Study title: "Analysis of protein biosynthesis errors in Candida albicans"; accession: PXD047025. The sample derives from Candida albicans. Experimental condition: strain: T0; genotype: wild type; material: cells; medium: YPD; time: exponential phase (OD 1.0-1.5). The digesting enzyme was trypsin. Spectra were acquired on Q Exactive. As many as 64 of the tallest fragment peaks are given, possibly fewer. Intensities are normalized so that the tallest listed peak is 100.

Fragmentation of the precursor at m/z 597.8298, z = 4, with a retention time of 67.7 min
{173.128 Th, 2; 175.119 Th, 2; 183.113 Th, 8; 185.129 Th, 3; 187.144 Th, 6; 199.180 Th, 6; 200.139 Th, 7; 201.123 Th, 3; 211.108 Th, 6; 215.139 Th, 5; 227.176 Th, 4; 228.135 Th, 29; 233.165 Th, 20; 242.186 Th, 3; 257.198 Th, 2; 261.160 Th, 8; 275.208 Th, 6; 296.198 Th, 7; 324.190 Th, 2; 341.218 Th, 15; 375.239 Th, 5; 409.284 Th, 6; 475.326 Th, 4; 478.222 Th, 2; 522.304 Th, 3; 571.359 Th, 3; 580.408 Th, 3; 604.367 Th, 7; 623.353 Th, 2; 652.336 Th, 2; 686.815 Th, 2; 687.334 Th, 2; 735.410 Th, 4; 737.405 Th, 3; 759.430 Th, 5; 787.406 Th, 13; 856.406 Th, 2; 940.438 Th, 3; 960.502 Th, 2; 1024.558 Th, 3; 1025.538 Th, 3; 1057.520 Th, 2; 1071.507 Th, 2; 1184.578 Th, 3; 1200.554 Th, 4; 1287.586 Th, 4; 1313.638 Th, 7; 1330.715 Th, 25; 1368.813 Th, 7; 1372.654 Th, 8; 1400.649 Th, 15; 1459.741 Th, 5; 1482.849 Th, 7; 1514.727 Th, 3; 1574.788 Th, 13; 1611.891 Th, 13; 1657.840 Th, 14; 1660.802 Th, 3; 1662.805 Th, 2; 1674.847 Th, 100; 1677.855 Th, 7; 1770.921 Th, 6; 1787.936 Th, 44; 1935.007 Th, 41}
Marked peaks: 173.128 is int SI-CO, 183.113 is int SI-H2O, 187.144 is int IT-CO, 199.180 is int LL-CO, 200.139 is a_2, 201.123 is int SI, 211.108 is b_2-NH3, 215.139 is int IT, 227.176 is int LL, 228.135 is b_2, 233.165 is int LF-CO, 242.186 is int IK, 257.198 is y_2-H2O, 261.160 is int LF, 275.208 is y_2, 324.190 is b_3-NH3, 341.218 is b_3, 475.326 is y_4, 604.367 is y_5, 735.410 is y_6, 787.406 is y_13++, 1024.558 is y_17++, 1330.715 is y_11, 1657.840 is y_14-NH3, 1674.847 is y_14, 1770.921 is y_15-NH3, 1787.936 is y_15, 1935.007 is y_16
Possible identities:
1) LNLLFITNEPRDNLMESIKK 99%
PTMs: none; Chemical formula: C106H178N28O32S; Theoretical neutral mass: 2387.2883 Da; Error: +0.8 ppm; Bonds covered: 11 of 19; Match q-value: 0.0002; Protein: Large ribosomal subunit protein uL4m (YML6, A0A1D8PQQ9); Neutral mass: 2387.290 Da; Residues the ladder does not order: L1-N2, N8-E9, P10-L14, S17-I18